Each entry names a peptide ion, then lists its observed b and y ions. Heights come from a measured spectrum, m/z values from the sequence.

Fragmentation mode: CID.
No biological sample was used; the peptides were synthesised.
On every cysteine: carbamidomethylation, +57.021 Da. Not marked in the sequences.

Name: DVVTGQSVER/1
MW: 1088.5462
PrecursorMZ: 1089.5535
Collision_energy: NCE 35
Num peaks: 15
304.162 1 y2
314.171 1 b3
403.230 1 y3
415.219 1 b4
472.240 1 b5
490.262 2 y4
600.299 2 b6
618.321 1 y5
675.342 3 y6
687.331 1 b7
776.390 3 y7
786.399 1 b8
875.458 3 y8
915.442 1 b9
974.527 100 y9

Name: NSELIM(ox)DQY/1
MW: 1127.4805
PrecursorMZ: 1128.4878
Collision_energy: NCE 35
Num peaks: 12
331.125 2 b3
425.167 5 y3
444.209 13 b4
557.293 21 b5
572.202 59 y4
685.286 39 y5
704.328 27 b6
798.370 30 y6
819.355 45 b7
927.413 13 y7
947.414 100 b8
1014.445 11 y8

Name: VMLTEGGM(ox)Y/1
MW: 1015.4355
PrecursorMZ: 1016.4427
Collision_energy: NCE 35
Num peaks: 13
329.117 5 y2
344.200 4 b3
386.138 3 y3
443.159 22 y4
445.248 3 b4
572.202 35 y5
574.291 22 b5
631.312 11 b6
673.250 97 y6
688.333 19 b7
786.334 100 y7
835.369 100 b8
917.374 8 y8

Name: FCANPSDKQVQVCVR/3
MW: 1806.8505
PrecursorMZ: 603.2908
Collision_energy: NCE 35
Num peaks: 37
175.119 5 y1
267.147 3 y4(2+)
274.187 5 y2
308.106 17 b2
331.176 4 y5(2+)
379.143 8 b3
380.710 4 y6(2+)
434.218 10 y3
444.740 4 y7(2+)
460.700 8 b8(2+)
493.186 15 b4
508.787 9 y8(2+)
524.729 21 b9(2+)
533.286 24 y4
566.301 20 y9(2+)
574.264 32 b10(2+)
590.239 3 b5
638.293 10 b11(2+)
658.343 62 y11(2+)
661.345 36 y5
677.271 3 b6
715.364 32 y12(2+)
750.883 100 y13(2+)
760.413 9 y6
767.842 22 b13(2+)
792.298 6 b7
817.377 6 b14(2+)
830.898 16 y14(2+)
888.472 3 y7
920.393 4 b8
1016.567 2 y8
1048.452 7 b9
1131.594 1 y9
1147.520 2 b10
1275.579 1 b11
1315.679 1 y11
1429.722 1 y12

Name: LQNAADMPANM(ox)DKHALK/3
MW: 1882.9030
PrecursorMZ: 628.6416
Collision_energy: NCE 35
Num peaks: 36
242.150 9 b2
260.197 1 y2
331.234 1 y3
356.193 1 b3
356.211 1 y6(2+)
427.230 3 b4
468.293 1 y4
486.750 1 y8(2+)
498.267 1 b5
522.269 1 y9(2+)
570.795 3 y10(2+)
596.388 3 y5
613.294 2 b6
636.315 4 y11(2+)
693.829 5 y12(2+)
708.816 1 b13(2+)
711.415 1 y6
729.347 20 y13(2+)
744.334 1 b7
764.866 11 y14(2+)
777.345 2 b14(2+)
812.864 5 b15(2+)
821.887 100 y15(2+)
841.387 1 b8
858.450 1 y7
869.406 1 b16(2+)
885.917 2 y16(2+)
912.424 1 b9
972.493 1 y8
1026.467 1 b10
1043.530 1 y9
1140.583 1 y10
1271.624 1 y11
1288.530 1 b12
1386.650 1 y12
1553.683 1 b14

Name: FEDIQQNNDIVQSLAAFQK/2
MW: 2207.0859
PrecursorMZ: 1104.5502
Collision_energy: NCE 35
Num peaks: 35
392.145 19 b3
422.240 37 y3
493.277 59 y4
496.282 1 y9(2+)
505.229 12 b4
564.314 49 y5
610.338 1 y11(2+)
633.288 15 b5
667.359 5 y12(2+)
677.398 23 y6
724.381 2 y13(2+)
761.346 17 b6
764.430 68 y7
788.410 1 y14(2+)
852.439 24 y15(2+)
875.389 39 b7
892.489 83 y8
966.495 6 y17(2+)
989.432 5 b8
991.557 100 y9
1031.016 8 y18(2+)
1217.543 20 b10
1219.668 32 y11
1316.612 22 b11
1333.711 30 y12
1444.670 15 b12
1447.754 45 y13
1531.702 7 b13
1575.812 34 y14
1644.786 11 b14
1703.871 16 y15
1715.823 25 b15
1786.861 17 b16
1931.982 1 y17
1933.929 11 b17

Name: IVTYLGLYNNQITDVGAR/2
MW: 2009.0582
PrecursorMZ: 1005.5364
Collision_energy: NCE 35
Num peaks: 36
303.178 32 y3
314.207 1 b3
402.246 29 y4
477.271 6 b4
487.257 1 y9(2+)
517.273 25 y5
544.278 3 y10(2+)
590.355 17 b5
618.321 59 y6
625.810 1 y11(2+)
647.376 17 b6
710.863 7 y13(2+)
731.405 30 y7
760.460 18 b7
767.405 6 y14(2+)
848.936 25 y15(2+)
859.463 15 y8
899.460 31 y16(2+)
923.524 29 b8
973.506 49 y9
1037.567 12 b9
1087.549 90 y10
1151.609 11 b10
1250.612 100 y11
1279.668 16 b11
1363.696 22 y12
1392.752 38 b12
1420.718 91 y13
1493.800 8 b13
1533.802 16 y14
1608.827 8 b14
1696.865 1 y15
1707.895 49 b15
1764.917 4 b16
1797.913 1 y16
1835.954 8 b17

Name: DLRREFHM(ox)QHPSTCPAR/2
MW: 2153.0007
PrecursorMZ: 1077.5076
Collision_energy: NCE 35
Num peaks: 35
343.209 2 y3
385.219 2 b3
463.219 1 y8(2+)
503.239 3 y4
527.248 1 y9(2+)
541.320 17 b4
551.267 1 b8(2+)
604.287 2 y5
615.296 1 b9(2+)
669.296 1 y11(2+)
670.363 2 b5
691.319 1 y6
732.352 1 b11(2+)
788.372 11 y7
817.432 2 b6
826.392 4 b13(2+)
925.431 8 y8
954.490 5 b7
954.933 3 b15(2+)
990.452 84 b16(2+)
1019.994 100 y16(2+)
1053.489 13 y9
1101.526 1 b8
1200.525 1 y10
1229.584 2 b9
1337.584 2 y11
1366.643 3 b10
1463.696 1 b11
1484.652 6 y12
1550.728 4 b12
1613.695 5 y13
1651.776 1 b13
1769.796 1 y14
1811.806 1 b14
1979.896 2 b16

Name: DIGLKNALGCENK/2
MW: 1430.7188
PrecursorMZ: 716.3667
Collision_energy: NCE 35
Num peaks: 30
229.118 5 b2
261.156 5 y2
286.140 13 b3
390.198 2 y3
396.189 1 y7(2+)
399.224 5 b4
413.245 1 b8(2+)
453.211 1 y8(2+)
517.258 9 y9(2+)
521.771 1 b10(2+)
527.319 1 b5
550.229 4 y4
573.800 5 y10(2+)
602.311 42 y11(2+)
607.250 27 y5
641.362 5 b6
643.314 1 b12(2+)
658.853 100 y12(2+)
712.399 1 b7
720.334 2 y6
791.372 14 y7
825.483 10 b8
882.504 2 b9
905.415 44 y8
1033.510 20 y9
1042.535 2 b10
1146.594 1 y10
1171.578 9 b11
1203.615 5 y11
1285.620 4 b12

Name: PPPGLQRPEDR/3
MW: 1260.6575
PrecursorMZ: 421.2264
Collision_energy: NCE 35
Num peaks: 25
175.119 5 y1
195.113 3 b2
258.624 1 y4(2+)
290.146 5 y2
292.166 1 b3
336.675 1 y5(2+)
349.187 1 b4
373.719 1 b7(2+)
400.704 1 y6(2+)
457.246 1 y7(2+)
462.271 1 b5
485.757 6 y8(2+)
486.767 7 b9(2+)
516.241 2 y4
534.283 100 y9(2+)
544.280 9 b10(2+)
582.810 50 y10(2+)
590.330 1 b6
672.342 1 y5
746.431 1 b7
800.401 1 y6
913.485 1 y7
970.506 1 y8
972.526 1 b9
1067.559 1 y9

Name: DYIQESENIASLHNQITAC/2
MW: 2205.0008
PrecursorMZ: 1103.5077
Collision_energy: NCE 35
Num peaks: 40
351.133 10 y3
392.182 3 b3
464.217 6 y4
520.240 2 b4
522.251 1 y9(2+)
592.276 2 y5
614.311 1 y11(2+)
649.283 9 b5
671.333 1 y12(2+)
706.319 5 y6
736.315 5 b6
750.852 2 b13(2+)
779.370 1 y14(2+)
807.873 2 b14(2+)
843.378 58 y7
865.357 15 b7
907.921 12 y16(2+)
928.445 10 b16(2+)
956.462 22 y8
964.463 14 y17(2+)
979.400 53 b8
1043.494 100 y9
1045.994 3 y18(2+)
1092.484 11 b9
1114.531 48 y10
1163.521 50 b10
1227.615 14 y11
1250.554 8 b11
1341.658 21 y12
1363.638 12 b12
1470.701 8 y13
1500.697 10 b13
1557.733 18 y14
1614.740 4 b14
1686.775 10 y15
1742.798 14 b15
1814.834 1 y16
1855.882 60 b16
1927.918 1 y17
1956.930 10 b17